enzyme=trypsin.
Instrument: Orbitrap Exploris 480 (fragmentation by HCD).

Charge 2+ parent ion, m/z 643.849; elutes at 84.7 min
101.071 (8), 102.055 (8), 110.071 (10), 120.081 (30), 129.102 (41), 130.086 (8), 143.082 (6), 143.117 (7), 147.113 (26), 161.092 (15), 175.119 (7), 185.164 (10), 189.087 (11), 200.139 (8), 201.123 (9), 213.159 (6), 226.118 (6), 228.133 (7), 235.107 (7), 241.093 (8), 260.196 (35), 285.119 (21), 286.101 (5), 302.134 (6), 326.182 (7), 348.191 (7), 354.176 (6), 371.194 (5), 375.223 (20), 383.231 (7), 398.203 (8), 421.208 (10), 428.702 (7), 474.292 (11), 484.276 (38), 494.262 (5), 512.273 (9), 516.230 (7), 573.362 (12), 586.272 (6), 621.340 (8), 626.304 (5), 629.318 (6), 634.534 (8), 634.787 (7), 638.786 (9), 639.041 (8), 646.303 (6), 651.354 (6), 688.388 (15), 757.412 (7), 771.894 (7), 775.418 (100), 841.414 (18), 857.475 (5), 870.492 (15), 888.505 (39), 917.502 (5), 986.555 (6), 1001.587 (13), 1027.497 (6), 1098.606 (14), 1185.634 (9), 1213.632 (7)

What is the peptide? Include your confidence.
TSN[Ammonia-loss]ILSDVVDLK
Confidence: 0.85
Alternatives: anything else [0.15]

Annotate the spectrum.
147.113 y1
260.196 y2
375.223 y3
474.292 y4
573.362 y5
688.388 y6
775.418 y7
888.505 y8
1001.587 y9
1098.606 y10
1185.634 y11
189.087 b2
286.101 b3
512.273 b5
1027.497 b10
129.102 y1-H2O
130.086 y1-NH3
757.412 y7-H2O
870.492 y8-H2O
494.262 b5-H2O
161.092 a2
484.276 a5
201.123 LS internal
302.134 SDV internal

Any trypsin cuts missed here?
Zero missed sites.

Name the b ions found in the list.
b2, b3, b5 and b10.